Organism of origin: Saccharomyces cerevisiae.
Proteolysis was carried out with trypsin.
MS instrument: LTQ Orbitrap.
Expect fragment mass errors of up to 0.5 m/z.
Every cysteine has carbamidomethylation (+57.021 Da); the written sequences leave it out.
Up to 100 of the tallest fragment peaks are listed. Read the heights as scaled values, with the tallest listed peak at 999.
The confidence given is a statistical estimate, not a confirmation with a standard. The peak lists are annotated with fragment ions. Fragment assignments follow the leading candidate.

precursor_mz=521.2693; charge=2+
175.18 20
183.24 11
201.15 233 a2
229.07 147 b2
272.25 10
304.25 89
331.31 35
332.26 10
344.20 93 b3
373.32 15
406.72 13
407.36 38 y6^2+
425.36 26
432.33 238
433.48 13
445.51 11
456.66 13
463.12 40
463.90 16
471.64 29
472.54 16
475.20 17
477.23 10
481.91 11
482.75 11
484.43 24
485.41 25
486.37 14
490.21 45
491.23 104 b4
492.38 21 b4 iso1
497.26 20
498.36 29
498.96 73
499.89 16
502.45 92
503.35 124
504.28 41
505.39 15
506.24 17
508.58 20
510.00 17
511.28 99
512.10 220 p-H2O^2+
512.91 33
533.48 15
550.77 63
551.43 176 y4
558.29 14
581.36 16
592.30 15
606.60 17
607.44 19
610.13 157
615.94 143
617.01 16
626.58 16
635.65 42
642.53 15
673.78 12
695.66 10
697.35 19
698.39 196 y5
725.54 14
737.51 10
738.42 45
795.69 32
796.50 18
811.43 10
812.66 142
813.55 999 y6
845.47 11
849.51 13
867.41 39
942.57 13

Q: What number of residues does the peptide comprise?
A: Its length is 8 residues.

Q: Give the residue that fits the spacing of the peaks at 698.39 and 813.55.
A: Observed 115.16, residue mass 115.03, matched to aspartate (D).

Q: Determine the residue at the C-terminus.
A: Arginine [R].

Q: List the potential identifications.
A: DIDFLQER[+6.0201]
Confidence: probable

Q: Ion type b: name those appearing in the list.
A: b2, b3 and b4.

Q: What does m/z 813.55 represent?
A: Assignment for m/z 813.55: y6, i.e. the last 6 residues (DFLQER), charge 1+.

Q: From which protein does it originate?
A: ER-retained PMA1-suppressing protein 1 (EPS1, P40557), residues 312 to 319.

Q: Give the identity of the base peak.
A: m/z 813.55 is assigned as y6, that is, the last 6 residues (DFLQER), charge 1+.